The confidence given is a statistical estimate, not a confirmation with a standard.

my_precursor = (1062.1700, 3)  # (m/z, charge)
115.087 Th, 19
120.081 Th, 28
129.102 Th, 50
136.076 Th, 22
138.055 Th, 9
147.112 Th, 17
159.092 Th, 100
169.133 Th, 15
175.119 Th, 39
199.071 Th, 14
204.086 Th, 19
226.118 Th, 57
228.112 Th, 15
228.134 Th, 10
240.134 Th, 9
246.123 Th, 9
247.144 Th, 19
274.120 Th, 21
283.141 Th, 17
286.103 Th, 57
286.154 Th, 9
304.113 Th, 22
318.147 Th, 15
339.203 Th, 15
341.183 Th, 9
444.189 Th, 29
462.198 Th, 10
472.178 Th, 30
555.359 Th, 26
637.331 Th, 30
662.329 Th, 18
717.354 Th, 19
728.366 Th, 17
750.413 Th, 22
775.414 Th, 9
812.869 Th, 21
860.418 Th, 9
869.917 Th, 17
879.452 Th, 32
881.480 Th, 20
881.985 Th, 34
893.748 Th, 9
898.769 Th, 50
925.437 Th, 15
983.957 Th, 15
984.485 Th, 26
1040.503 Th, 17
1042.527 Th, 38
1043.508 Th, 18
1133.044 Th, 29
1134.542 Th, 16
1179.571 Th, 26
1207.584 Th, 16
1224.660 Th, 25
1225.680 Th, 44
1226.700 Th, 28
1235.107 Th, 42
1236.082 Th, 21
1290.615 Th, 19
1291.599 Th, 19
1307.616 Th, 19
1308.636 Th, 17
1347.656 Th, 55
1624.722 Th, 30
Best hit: ESSWPQGFGQLTQLGMEQHYELGEYIR with an M+1 precursor
Certainty: strong, 90%
Modifications: none
Molecular formula: C142H207N37O45S
Share of listed intensity explained: 53%
Bonds covered: 14 of 26
Residues the ladder does not order: E1-S3, P5-Q6, G7-F8, G9-Q10, T12-L14, G15-E17, G23-I26
Matched peaks: 159.092 (W immonium) | 226.118 (internal-PQ) | 286.103 (b(3)-18) | 1347.656 (y(23)^2+) | 1235.107 (y(21)^2+) | 175.119 (y(1)) | 1042.527 (y(8)) | 879.452 (y(7)) | 1624.722 (y(13)) | 637.331 (y(5)) | 472.178 (b(4)-18) | 1133.044 (y(19)^2+) | 120.081 (F immonium) | 1179.571 (y(9)) | 304.113 (b(3)) | 750.413 (y(6)) | 136.076 (Y immonium) | 812.869 (y(13)^2+) | 274.120 (internal-SW) | 1290.615 (y(10)-17) | 1307.616 (y(10)) | 283.141 (internal-PQG) | 1040.503 (y(17)^2+) | 983.957 (y(16)^2+) | 199.071 (b(2)-18) | 246.123 (internal-SW-28) | 860.418 (y(14)-18^2+)

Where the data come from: Sample from Homo sapiens. The digesting enzyme was trypsin. The experiment used HCD for fragmentation.